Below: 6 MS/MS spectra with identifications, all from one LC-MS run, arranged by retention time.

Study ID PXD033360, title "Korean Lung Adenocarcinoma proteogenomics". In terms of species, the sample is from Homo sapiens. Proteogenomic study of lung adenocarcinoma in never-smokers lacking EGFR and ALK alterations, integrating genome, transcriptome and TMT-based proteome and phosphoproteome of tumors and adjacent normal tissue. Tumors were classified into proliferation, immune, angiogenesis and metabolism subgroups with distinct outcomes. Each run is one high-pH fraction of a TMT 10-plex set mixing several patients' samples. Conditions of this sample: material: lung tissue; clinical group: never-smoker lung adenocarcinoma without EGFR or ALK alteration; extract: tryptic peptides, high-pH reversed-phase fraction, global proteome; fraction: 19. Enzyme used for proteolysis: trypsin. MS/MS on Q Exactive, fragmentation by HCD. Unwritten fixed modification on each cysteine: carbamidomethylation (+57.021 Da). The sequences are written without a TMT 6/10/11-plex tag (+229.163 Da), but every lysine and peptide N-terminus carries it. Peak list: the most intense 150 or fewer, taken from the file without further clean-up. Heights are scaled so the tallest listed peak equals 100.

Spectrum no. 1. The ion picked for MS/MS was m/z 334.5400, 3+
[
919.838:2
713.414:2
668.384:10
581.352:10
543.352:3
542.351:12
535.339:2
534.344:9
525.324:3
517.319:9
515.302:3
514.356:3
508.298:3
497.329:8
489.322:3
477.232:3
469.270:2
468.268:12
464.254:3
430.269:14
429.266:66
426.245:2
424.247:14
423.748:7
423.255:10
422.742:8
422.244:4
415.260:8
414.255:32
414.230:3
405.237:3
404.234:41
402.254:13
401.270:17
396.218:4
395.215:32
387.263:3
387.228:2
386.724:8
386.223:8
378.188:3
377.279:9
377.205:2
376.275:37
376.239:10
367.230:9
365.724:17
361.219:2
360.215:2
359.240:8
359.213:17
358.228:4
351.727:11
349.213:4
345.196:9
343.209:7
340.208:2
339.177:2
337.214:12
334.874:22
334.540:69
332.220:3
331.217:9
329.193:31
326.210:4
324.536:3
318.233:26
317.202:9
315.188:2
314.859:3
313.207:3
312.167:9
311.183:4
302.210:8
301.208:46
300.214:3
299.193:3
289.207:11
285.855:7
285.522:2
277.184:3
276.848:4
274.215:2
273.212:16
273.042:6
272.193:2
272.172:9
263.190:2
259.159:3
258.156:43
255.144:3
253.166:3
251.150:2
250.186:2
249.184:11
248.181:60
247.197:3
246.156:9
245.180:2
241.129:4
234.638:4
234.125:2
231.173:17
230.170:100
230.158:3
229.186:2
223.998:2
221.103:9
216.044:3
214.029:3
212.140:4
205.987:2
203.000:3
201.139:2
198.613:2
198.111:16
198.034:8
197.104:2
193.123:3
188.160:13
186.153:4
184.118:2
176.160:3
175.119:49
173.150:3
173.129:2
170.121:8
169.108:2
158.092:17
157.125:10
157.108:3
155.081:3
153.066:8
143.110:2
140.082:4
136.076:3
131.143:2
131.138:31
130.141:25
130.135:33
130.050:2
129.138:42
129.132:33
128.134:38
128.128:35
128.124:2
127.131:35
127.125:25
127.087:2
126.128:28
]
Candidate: SSLRGPR (secure, 99%)
Elemental formula: C39[13C]4H77N14[15N]O12
Precursor error: +0.1 ppm
From protein: Segment polarity protein dishevelled homolog DVL-3 (DVL3, Q92997)
Neutral mass: 1000.598 Da
Fragment matches: 175.119 y1; 272.172 y2; 329.193 y3; 343.209 y6^2+; 317.202 b1; 404.234 b2; 517.319 b3; 337.214 b4^2+; 365.724 b5^2+; 414.255 b6^2+; 157.108 y1-H2O; 158.092 y1-NH3; 255.144 y2-NH3; 311.183 y3-H2O; 312.167 y3-NH3; 468.268 y4-NH3; 234.638 y4-NH3^2+; 581.352 y5-NH3; 668.384 y6-NH3; 386.223 b2-H2O; 713.414 b5-NH3; 289.207 a1; 376.239 a2; 489.322 a3; 334.540 prec^3+; 230.170 cleaved tag; 126.128 tag reporter; 127.125 tag reporter; 127.131 tag reporter; 128.124 tag reporter; 128.128 tag reporter; 128.134 tag reporter; 129.132 tag reporter; 129.138 tag reporter; 130.135 tag reporter; 130.141 tag reporter; 131.138 tag reporter; 131.143 tag reporter; 231.173 cleaved tag M+1; 334.874 prec^3+ M+1; 387.228 b2-H2O M+1; 405.237 b2 M+1; 469.270 y4-NH3 M+1

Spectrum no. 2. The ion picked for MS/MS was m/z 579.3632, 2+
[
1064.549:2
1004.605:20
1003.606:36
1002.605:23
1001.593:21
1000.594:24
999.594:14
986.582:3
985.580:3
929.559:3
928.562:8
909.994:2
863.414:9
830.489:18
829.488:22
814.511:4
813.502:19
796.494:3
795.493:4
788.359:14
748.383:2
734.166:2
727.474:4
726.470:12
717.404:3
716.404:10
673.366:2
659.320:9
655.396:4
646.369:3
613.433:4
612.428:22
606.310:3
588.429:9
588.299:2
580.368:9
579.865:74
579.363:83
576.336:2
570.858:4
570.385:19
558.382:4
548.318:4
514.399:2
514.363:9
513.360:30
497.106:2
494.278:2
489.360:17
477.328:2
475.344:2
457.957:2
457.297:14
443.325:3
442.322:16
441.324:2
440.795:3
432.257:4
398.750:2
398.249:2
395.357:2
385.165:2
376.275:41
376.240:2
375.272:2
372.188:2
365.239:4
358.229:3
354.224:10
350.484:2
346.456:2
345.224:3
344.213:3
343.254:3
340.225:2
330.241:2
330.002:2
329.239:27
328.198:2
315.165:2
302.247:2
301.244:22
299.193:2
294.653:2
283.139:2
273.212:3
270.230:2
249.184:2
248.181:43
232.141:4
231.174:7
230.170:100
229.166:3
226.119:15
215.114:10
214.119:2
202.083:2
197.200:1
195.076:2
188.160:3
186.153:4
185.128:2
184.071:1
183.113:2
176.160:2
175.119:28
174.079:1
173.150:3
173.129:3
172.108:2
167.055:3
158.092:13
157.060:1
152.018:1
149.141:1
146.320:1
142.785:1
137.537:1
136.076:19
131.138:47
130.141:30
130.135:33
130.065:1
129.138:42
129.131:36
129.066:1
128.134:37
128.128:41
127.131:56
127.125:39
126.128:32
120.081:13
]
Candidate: VLAVNSIGR (secure, 99%)
Elemental formula: C48[13C]4H93N14[15N]O14
Precursor error: -1.1 ppm
From protein: Receptor-type tyrosine-protein phosphatase F (PTPRF, P10586)
Neutral mass: 1156.712 Da
Fragment matches: 175.119 y1; 232.141 y2; 345.224 y3; 432.257 y4; 716.404 y7; 829.488 y8; 329.239 b1; 442.322 b2; 513.360 b3; 612.428 b4; 726.470 b5; 813.502 b6; 158.092 y1-NH3; 215.114 y2-NH3; 328.198 y3-NH3; 795.493 b6-H2O; 301.244 a1; 579.363 prec^2+; 315.165 internal NSI; 372.188 internal AVNS; 230.170 cleaved tag; 126.128 tag reporter; 127.125 tag reporter; 127.131 tag reporter; 128.128 tag reporter; 128.134 tag reporter; 129.131 tag reporter; 129.138 tag reporter; 130.135 tag reporter; 130.141 tag reporter; 131.138 tag reporter; 231.174 cleaved tag M+1; 302.247 a1 M+1; 330.241 b1 M+1; 443.325 b2 M+1; 514.363 b3 M+1; 579.865 prec^2+ M+1; 580.368 prec^2+ M+2; 613.433 b4 M+1; 717.404 y7 M+1; 727.474 b5 M+1; 796.494 b6-H2O M+1; 814.511 b6 M+1; 830.489 y8 M+1

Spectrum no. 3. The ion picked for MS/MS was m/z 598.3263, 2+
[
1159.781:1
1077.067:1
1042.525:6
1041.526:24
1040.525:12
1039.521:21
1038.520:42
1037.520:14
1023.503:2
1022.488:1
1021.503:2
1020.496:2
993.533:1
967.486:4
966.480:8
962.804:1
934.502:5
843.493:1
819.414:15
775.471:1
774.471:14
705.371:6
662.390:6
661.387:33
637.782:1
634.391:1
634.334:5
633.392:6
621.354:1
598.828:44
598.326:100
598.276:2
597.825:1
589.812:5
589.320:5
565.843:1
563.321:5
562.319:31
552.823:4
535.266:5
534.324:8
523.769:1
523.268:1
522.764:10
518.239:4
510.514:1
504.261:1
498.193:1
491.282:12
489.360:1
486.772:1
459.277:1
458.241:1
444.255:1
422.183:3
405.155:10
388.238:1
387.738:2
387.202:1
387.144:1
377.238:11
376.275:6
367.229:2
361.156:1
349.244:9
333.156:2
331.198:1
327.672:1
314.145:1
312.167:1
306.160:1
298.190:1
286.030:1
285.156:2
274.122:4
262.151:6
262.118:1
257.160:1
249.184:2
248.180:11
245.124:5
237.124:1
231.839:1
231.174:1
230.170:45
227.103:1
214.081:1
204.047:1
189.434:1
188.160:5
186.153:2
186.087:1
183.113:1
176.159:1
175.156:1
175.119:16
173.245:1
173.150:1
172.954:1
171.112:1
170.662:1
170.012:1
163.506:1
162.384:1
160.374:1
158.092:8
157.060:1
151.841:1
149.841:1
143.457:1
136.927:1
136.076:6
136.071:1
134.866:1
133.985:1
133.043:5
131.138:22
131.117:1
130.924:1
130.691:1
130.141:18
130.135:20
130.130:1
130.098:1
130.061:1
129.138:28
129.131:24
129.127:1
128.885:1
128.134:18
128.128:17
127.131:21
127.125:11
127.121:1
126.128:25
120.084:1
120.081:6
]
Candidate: FNAVLCSR (secure, 99%)
Elemental formula: C49[13C]4H87N14[15N]O14S
Precursor error: -0.1 ppm
From protein: Annexin A11 (ANXA11, P50995)
Neutral mass: 1194.638 Da
Fragment matches: 175.119 y1; 262.151 y2; 422.183 y3; 535.266 y4; 634.334 y5; 705.371 y6; 819.414 y7; 377.238 b1; 491.282 b2; 562.319 b3; 661.387 b4; 774.471 b5; 934.502 b6; 158.092 y1-NH3; 245.124 y2-NH3; 405.155 y3-NH3; 518.239 y4-NH3; 349.244 a1; 534.324 a3; 633.392 a4; 589.320 prec-H2O^2+; 589.812 prec-NH3^2+; 598.326 prec^2+; 171.112 internal AV; 186.087 internal NA; 274.122 internal LC; 285.156 internal NAV; 361.156 internal LCS; 120.081 immonium F; 133.043 immonium C(cam); 230.170 cleaved tag; 126.128 tag reporter; 127.121 tag reporter; 127.125 tag reporter; 127.131 tag reporter; 128.128 tag reporter; 128.134 tag reporter; 129.127 tag reporter; 129.131 tag reporter; 129.138 tag reporter; 130.130 tag reporter; 130.135 tag reporter; 130.141 tag reporter; 131.138 tag reporter; 231.174 cleaved tag M+1; 563.321 b3 M+1; 598.828 prec^2+ M+1; 634.391 a4 M+1; 662.390 b4 M+1; 775.471 b5 M+1

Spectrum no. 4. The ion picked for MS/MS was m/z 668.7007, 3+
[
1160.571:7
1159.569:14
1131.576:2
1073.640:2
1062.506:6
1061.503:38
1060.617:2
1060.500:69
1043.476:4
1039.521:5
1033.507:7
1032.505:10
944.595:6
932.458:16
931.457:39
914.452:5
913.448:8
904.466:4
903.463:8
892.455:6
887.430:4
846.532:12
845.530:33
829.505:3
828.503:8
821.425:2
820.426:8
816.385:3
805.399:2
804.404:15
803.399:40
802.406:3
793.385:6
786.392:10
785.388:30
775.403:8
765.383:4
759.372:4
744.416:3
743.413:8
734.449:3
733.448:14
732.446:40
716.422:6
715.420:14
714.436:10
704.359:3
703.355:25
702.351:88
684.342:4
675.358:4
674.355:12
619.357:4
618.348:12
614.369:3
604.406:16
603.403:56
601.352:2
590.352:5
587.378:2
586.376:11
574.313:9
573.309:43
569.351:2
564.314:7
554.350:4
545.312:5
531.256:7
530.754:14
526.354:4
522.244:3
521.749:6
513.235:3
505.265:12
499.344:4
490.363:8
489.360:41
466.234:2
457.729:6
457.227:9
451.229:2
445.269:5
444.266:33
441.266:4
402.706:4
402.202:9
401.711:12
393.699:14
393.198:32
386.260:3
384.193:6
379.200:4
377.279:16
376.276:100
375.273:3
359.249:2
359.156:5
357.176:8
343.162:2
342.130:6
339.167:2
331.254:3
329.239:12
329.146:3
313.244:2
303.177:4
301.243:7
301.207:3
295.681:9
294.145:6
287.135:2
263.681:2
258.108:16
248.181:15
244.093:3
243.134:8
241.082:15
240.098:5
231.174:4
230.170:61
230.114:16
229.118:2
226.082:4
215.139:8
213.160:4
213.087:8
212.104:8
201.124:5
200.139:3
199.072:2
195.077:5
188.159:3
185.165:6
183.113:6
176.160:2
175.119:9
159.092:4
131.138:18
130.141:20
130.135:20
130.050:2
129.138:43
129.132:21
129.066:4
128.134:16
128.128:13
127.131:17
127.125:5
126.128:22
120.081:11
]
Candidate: VDEETQEVLENLK (secure, 99%)
Elemental formula: C81[13C]8H148N18[15N]2O31
Precursor error: -1.3 ppm
From protein: 45 kDa calcium-binding protein (SDF4, Q9BRK5)
Neutral mass: 2003.080 Da
Fragment matches: 376.276 y1; 489.360 y2; 603.403 y3; 732.446 y4; 845.530 y5; 944.595 y6; 1073.640 y7; 601.352 y8^2+; 329.239 b1; 444.266 b2; 573.309 b3; 702.351 b4; 803.399 b5; 931.457 b6; 1060.500 b7; 1159.569 b8; 359.249 y1-NH3; 586.376 y3-NH3; 714.436 y4-H2O; 715.420 y4-NH3; 828.503 y5-NH3; 684.342 b4-H2O; 785.388 b5-H2O; 913.448 b6-H2O; 1043.476 b7-NH3; 301.243 a1; 545.312 a3; 674.355 a4; 775.403 a5; 903.463 a6; 1032.505 a7; 1131.576 a8; 185.165 internal VL-CO; 201.124 internal EV-CO; 212.104 internal TQ-H2O; 213.160 internal VL; 215.139 internal LE-CO; 226.082 internal EN-H2O; 229.118 internal EV; 230.114 internal TQ; 240.098 internal QE-H2O; 243.134 internal LE; 244.093 internal EN; 258.108 internal QE; 339.167 internal QEV-H2O; 357.176 internal QEV; 359.156 internal ETQ; 230.170 cleaved tag; 126.128 tag reporter; 127.125 tag reporter; 127.131 tag reporter; 128.128 tag reporter; 128.134 tag reporter; 129.132 tag reporter; 129.138 tag reporter; 130.135 tag reporter; 130.141 tag reporter; 131.138 tag reporter; 231.174 cleaved tag M+1; 377.279 y1 M+1; 445.269 b2 M+1; 490.363 y2 M+1; 574.313 b3 M+1; 587.378 y3-NH3 M+1; 604.406 y3 M+1; 675.358 a4 M+1; 703.355 b4 M+1; 704.359 b4 M+2; 716.422 y4-NH3 M+1; 733.448 y4 M+1; 734.449 y4 M+2; 786.392 b5-H2O M+1; 804.404 b5 M+1; 829.505 y5-NH3 M+1; 846.532 y5 M+1; 904.466 a6 M+1; 914.452 b6-H2O M+1; 932.458 b6 M+1; 1033.507 a7 M+1; 1061.503 b7 M+1; 1062.506 b7 M+2; 1160.571 b8 M+1

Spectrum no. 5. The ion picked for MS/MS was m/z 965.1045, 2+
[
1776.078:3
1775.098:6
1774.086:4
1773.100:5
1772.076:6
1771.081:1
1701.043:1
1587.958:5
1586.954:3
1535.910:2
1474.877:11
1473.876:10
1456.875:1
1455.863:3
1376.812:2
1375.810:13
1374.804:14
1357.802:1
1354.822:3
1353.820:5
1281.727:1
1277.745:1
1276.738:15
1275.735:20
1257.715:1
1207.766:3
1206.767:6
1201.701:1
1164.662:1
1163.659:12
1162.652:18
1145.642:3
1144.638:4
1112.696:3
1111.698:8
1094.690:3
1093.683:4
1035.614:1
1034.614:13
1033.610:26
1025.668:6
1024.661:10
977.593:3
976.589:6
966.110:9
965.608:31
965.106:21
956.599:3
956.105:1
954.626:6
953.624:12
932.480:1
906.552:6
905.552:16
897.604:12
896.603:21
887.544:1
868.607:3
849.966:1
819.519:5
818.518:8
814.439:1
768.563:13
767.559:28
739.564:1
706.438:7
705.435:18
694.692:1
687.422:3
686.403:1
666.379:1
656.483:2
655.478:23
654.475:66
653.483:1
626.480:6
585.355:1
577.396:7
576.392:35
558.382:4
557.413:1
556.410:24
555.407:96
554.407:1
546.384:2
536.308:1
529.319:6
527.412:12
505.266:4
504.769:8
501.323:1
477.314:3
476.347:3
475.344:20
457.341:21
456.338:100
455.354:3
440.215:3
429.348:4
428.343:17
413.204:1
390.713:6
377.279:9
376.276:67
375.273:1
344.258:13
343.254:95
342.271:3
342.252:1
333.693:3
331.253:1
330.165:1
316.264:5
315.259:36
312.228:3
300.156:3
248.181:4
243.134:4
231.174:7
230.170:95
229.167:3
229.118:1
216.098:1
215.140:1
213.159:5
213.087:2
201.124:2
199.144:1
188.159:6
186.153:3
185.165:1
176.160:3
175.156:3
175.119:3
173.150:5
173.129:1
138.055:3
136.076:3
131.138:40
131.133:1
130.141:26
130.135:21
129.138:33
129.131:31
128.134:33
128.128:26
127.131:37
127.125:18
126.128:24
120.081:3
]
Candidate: LIVVLEGASLETVK (secure, 99%)
Elemental formula: C83[13C]8H159N17[15N]2O25
Precursor error: -1.0 ppm
From protein: Ribosomal RNA small subunit methyltransferase NEP1 (EMG1, Q92979)
Neutral mass: 1928.194 Da
Fragment matches: 376.276 y1; 475.344 y2; 576.392 y3; 705.435 y4; 818.518 y5; 905.552 y6; 976.589 y7; 1033.610 y8; 1162.652 y9; 1275.735 y10; 1374.804 y11; 1473.876 y12; 1586.954 y13; 343.254 b1; 456.338 b2; 555.407 b3; 654.475 b4; 767.559 b5; 896.603 b6; 953.624 b7; 1024.661 b8; 1111.698 b9; 1353.820 b11; 558.382 y3-H2O; 687.422 y4-H2O; 887.544 y6-H2O; 1144.638 y9-H2O; 1257.715 y10-H2O; 1455.863 y12-H2O; 1093.683 b9-H2O; 1206.767 b10-H2O; 315.259 a1; 428.343 a2; 527.412 a3; 626.480 a4; 739.564 a5; 868.607 a6; 956.105 prec-H2O^2+; 956.599 prec-NH3^2+; 965.106 prec^2+; 173.129 internal SL-CO; 185.165 internal IV-CO; 199.144 internal VV; 201.124 internal SL; 213.159 internal IV; 215.140 internal LE-CO; 216.098 internal GAS; 243.134 internal LE; 300.156 internal LEG; 312.228 internal IVV; 330.165 internal SLE; 230.170 cleaved tag; 126.128 tag reporter; 127.125 tag reporter; 127.131 tag reporter; 128.128 tag reporter; 128.134 tag reporter; 129.131 tag reporter; 129.138 tag reporter; 130.135 tag reporter; 130.141 tag reporter; 131.133 tag reporter; 131.138 tag reporter; 231.174 cleaved tag M+1; 316.264 a1 M+1; 344.258 b1 M+1; 377.279 y1 M+1; 429.348 a2 M+1; 457.341 b2 M+1; 476.347 y2 M+1; 556.410 b3 M+1; 557.413 b3 M+2; 577.396 y3 M+1; 655.478 b4 M+1; 656.483 b4 M+2; 706.438 y4 M+1; 768.563 b5 M+1; 819.519 y5 M+1; 897.604 b6 M+1; 906.552 y6 M+1; 954.626 b7 M+1; 965.608 prec^2+ M+1; 966.110 prec^2+ M+2; 977.593 y7 M+1; 1025.668 b8 M+1; 1034.614 y8 M+1; 1035.614 y8 M+2; 1094.690 b9-H2O M+1; 1112.696 b9 M+1; 1145.642 y9-H2O M+1; 1163.659 y9 M+1; 1164.662 y9 M+2; 1207.766 b10-H2O M+1; 1276.738 y10 M+1; 1277.745 y10 M+2; 1354.822 b11 M+1; 1375.810 y11 M+1; 1376.812 y11 M+2; 1456.875 y12-H2O M+1; 1474.877 y12 M+1; 1587.958 y13 M+1

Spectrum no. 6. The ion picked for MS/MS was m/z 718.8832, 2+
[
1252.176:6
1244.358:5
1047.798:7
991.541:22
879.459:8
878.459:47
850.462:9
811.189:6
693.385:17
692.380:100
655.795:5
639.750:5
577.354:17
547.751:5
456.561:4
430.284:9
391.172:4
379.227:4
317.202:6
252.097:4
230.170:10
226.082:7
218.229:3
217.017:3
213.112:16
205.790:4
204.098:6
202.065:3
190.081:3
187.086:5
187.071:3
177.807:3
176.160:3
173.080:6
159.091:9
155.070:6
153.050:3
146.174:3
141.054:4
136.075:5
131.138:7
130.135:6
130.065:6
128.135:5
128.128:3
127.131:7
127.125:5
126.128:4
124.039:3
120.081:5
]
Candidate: SLFDWLLENA (secure, 99%)
Elemental formula: C65[13C]4H102N13[15N]O19
Precursor error: -2.2 ppm
From protein: A-kinase anchor protein 11 (AKAP11, Q9UKA4)
Neutral mass: 1435.752 Da
Fragment matches: 204.098 y2; 317.202 b1; 430.284 b2; 577.354 b3; 692.380 b4; 878.459 b5; 991.541 b6; 187.071 y2-NH3; 850.462 a5; 120.081 immonium F; 159.091 immonium W; 230.170 cleaved tag; 126.128 tag reporter; 127.125 tag reporter; 127.131 tag reporter; 128.128 tag reporter; 128.135 tag reporter; 130.135 tag reporter; 131.138 tag reporter; 693.385 b4 M+1; 879.459 b5 M+1